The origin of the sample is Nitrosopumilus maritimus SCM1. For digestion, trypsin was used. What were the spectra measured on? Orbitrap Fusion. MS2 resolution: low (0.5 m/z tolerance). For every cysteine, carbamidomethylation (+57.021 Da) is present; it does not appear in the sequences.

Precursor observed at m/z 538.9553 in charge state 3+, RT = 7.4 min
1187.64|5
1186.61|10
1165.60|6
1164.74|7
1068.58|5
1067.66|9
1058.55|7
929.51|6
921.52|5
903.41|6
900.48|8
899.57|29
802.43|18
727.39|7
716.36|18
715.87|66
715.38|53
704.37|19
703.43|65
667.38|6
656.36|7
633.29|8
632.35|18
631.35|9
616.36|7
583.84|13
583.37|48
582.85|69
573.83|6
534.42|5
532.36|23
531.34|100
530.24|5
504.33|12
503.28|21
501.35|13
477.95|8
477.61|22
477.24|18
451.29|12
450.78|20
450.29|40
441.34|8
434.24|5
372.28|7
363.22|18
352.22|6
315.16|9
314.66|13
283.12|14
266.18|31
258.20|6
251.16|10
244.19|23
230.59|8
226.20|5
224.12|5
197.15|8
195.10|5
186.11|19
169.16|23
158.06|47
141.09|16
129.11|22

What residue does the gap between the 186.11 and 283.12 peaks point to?
The residue matching the gap of 97.01 is proline (P), residue mass 97.05.

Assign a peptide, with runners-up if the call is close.
NAPPAPPAPVSDEKPK
Certainty: 99%
Alternative assignments: -

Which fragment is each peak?
531.34 → b6-NH3
582.85 → y11²⁺
715.87 → y14²⁺
703.43 → y6
158.06 → a2
450.29 → y8²⁺
266.18 → b3-NH3
899.57 → y8
532.36 → b6-NH3 M+1
169.16 → b2-NH3
244.19 → y2
129.11 → y1-H2O
704.37 → y6 M+1
186.11 → b2
363.22 → b4-NH3
802.43 → y7
283.12 → b3
501.35 → y4
251.16 → y4²⁺
1067.66 → y10
441.34 → y8-H2O²⁺
900.48 → y8 M+1
616.36 → y5
1164.74 → y11
372.28 → y3
1165.60 → y11 M+1
573.83 → y11-H2O²⁺
530.24 → b6-H2O
1068.58 → y10 M+1
534.42 → y10²⁺
434.24 → b5-NH3

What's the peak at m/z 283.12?
The ion at m/z 283.12 is b3, corresponding to the first 3 residues (NAP), charge 1+.

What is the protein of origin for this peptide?
Cytochrome b/b6 domain (Nmar_1543, A9A4Y5), residues 454 to 469.

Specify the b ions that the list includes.
b2 and b3.

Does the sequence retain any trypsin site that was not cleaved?
No.